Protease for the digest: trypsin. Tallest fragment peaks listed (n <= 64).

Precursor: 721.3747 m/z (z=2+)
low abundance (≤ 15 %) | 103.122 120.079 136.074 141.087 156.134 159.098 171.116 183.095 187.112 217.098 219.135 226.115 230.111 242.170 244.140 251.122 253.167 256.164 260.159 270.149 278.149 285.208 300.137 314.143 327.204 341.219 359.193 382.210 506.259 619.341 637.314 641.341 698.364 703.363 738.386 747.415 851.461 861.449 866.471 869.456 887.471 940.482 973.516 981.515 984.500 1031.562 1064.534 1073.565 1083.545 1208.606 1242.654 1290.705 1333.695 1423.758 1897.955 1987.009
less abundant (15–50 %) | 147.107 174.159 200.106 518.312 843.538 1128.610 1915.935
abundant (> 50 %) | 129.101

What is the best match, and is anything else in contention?
1. AQNPGLNQVEIMK (prob. 0.99)

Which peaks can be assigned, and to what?
129.10 = y1-18; 200.11 = b2; 278.15 = y2; 314.14 = b3; 619.34 = y5; 747.42 = y6; 861.45 = y7; 1031.56 = y9; 1128.61 = y10; 1242.65 = y11

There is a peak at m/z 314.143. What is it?
Peak at m/z 314.143, assigned b3: the first 3 residues (AQN), charge 1+.

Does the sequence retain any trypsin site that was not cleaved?
No site was missed.

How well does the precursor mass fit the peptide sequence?
Using the theoretical m/z of 721.3770, one obtains an error of -3.2 ppm.

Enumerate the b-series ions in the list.
b2 and b3.